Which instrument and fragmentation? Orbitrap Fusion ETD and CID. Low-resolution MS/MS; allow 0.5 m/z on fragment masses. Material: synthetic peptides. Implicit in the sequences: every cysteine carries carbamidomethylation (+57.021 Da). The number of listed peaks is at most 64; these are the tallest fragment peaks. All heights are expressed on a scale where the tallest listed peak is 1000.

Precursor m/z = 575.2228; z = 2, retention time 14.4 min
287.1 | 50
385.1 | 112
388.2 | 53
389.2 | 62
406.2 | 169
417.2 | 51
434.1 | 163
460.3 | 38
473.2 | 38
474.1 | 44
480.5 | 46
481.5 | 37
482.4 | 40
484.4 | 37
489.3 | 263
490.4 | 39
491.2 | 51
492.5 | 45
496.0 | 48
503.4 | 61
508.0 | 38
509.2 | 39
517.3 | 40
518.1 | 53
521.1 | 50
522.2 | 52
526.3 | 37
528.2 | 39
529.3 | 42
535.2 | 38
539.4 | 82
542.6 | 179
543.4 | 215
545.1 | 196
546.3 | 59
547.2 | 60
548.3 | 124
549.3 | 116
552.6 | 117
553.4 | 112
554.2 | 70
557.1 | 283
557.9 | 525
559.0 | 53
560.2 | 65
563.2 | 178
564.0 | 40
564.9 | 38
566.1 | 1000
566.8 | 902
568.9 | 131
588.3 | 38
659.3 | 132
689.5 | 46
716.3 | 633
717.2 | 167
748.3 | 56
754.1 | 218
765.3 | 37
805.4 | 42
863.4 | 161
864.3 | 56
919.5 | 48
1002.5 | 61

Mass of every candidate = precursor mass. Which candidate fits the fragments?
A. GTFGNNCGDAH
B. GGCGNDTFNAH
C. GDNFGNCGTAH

Option: C; peptide: GDNFGNCGTAH. Compare the matched b and y ions: 3 for A, 2 for B and 11 for C.

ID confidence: 0.99
Annotated peaks: 385.1 (y4), 545.1 (y5), 659.3 (y6), 716.3 (y7), 863.4 (y8), 489.3 (y9^2+), 287.1 (b3), 434.1 (b4), 491.2 (b5), 765.3 (b7), 417.2 (b4-17), 473.2 (b5-18), 474.1 (b5-17), 748.3 (b7-17), 406.2 (a4), 566.1 (precursor-18^2+), 717.2 (y7 M+1), 864.3 (y8 M+1)